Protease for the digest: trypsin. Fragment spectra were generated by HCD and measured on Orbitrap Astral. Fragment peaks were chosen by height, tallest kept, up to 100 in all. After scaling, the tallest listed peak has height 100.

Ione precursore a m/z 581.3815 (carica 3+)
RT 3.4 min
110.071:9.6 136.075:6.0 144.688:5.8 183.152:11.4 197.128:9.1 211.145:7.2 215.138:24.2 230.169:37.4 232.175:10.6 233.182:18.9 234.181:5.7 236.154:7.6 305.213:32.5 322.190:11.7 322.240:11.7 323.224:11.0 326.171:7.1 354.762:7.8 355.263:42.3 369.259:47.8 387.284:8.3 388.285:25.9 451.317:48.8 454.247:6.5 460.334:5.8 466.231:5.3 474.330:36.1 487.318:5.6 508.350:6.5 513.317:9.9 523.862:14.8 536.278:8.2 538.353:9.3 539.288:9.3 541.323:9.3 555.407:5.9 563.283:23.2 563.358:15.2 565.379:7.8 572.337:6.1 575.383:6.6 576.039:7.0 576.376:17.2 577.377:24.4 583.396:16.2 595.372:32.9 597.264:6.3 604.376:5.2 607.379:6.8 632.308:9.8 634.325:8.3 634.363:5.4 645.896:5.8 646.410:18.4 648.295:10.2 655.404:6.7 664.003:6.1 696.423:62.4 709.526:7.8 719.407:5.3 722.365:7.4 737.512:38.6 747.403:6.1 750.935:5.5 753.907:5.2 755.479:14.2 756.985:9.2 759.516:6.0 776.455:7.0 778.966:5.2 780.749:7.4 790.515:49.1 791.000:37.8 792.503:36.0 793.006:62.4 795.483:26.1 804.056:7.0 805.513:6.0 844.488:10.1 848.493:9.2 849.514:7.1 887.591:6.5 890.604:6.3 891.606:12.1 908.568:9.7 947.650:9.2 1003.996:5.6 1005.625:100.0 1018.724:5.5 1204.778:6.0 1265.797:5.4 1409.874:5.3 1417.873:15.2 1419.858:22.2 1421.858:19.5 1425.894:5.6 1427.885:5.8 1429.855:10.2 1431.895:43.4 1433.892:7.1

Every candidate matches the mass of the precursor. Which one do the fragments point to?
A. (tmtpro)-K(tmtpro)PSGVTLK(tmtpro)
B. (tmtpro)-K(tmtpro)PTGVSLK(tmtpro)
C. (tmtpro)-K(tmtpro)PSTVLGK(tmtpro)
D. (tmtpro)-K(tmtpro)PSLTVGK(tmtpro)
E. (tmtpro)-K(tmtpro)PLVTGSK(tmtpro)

(E)

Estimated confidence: almost certain, 99%
Peak annotations: y7 (1005.625) | y4 (696.423) | y1 (451.317) | b1++ (369.259) | b1 (737.512) | b3++ (474.330) | y3 (595.372) | tag ion (305.213) | y5 (795.483) | b7++ (646.410) | b4++ (523.862) | y6 (908.568) | y2 (538.353) | b3 (947.650) | a1 (709.526) | b5-H2O++ (565.379) | precursor-H2O+++ (575.383) | b6 (1204.778)